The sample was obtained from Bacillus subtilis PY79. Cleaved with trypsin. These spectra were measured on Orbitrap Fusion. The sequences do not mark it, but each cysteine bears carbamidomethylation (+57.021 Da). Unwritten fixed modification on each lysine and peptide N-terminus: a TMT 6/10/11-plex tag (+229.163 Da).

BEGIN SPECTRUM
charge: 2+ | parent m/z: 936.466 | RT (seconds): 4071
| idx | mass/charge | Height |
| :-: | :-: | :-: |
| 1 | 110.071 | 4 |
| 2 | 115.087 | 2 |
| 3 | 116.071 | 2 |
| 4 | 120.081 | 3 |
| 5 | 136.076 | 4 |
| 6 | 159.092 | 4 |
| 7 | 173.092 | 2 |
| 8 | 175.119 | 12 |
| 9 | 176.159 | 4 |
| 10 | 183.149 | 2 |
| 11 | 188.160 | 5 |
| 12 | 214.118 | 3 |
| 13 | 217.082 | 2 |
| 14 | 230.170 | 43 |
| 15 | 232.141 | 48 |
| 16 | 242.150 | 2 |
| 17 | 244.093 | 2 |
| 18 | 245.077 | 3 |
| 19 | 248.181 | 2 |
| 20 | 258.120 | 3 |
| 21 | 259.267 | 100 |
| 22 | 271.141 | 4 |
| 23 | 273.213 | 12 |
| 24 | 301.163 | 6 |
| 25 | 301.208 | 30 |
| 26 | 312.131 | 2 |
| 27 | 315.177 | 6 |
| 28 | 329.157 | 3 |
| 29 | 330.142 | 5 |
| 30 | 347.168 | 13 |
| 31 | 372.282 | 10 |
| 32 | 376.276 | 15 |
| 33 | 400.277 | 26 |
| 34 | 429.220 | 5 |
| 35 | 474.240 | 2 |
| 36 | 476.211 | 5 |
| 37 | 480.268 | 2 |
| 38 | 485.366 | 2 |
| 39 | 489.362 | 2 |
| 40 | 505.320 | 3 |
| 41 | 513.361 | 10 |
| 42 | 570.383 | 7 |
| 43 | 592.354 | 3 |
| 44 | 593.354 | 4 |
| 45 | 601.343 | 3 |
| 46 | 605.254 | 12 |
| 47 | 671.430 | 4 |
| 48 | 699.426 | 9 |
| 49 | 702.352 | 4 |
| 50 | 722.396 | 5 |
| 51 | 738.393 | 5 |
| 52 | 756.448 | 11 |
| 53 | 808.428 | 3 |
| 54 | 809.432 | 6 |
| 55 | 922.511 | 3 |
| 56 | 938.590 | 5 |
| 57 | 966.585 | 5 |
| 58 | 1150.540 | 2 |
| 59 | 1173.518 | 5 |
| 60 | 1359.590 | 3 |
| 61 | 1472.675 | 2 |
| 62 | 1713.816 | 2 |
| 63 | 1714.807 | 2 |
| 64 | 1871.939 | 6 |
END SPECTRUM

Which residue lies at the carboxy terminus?
Arginine [R].

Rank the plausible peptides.
AVIGEGPLWDEEN[+0.9840]GR
P(correct): 0.99

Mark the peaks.
imm. W (159.09), y1 (175.12), internal DE-28 (217.08), tag ion (230.17), y2 (232.14), internal GEG (244.09), internal DE (245.08), a1 (273.21), b1 (301.21), y3-18 (329.16), y3-17 (330.14), y3 (347.17), a2 (372.28), b2 (400.28), y4 (476.21), a3 (485.37), b3 (513.36), b4 (570.38), y5 (605.25), a5 (671.43), b5 (699.43), b6 (756.45), a8 (938.59), b8 (966.59), y10 (1173.52), y12 (1359.59), y13 (1472.68), parent (1871.94)

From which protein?
Putative sugar lactone lactonase YvrE (yvrE, O34940), residues 11 to 25.

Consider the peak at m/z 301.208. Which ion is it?
The peak at m/z 301.208 is b1: the first residue (A), charge 1+.